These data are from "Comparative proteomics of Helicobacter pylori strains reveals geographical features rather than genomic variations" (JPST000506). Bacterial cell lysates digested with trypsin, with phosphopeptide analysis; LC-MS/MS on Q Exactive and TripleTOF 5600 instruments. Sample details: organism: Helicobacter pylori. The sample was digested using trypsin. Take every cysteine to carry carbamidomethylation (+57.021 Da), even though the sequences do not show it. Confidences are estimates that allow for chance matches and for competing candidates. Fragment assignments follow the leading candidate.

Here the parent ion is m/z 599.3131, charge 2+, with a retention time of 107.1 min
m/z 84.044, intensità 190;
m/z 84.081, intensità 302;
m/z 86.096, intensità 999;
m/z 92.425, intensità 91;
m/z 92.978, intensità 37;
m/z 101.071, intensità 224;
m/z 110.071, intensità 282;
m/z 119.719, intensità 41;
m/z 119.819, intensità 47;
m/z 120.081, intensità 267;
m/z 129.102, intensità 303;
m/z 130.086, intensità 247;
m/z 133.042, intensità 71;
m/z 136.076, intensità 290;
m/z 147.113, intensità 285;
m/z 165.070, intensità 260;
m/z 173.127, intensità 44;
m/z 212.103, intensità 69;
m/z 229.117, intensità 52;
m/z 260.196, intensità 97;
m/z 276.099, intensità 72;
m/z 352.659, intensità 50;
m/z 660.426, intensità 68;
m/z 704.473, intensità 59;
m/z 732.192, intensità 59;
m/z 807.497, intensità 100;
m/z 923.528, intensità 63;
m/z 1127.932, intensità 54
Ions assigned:
147.113: y1 +K
260.196: y2 +L
660.426: y6
807.497: y7 +F
276.099: b2 +M[Oxidation]Q
129.102: y1-H2O
130.086: y1-NH3
212.103: b2-CH4SO
84.044: Imm-Q-NH3
84.081: Imm-K-NH3
86.096: Imm-L/I
101.071: Imm-Q
120.081: Imm-F
Assignment: M[Oxidation]QDFSSLLLK
ID confidence: 99%
PTMs: oxidation on M1; Calculated monoisotopic mass: 1196.6111 Da; Precursor mass error: +0.4 ppm; Bonds covered: 5 of 9; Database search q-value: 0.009; Residues whose order the peaks leave open: M1-Q2, S5-L8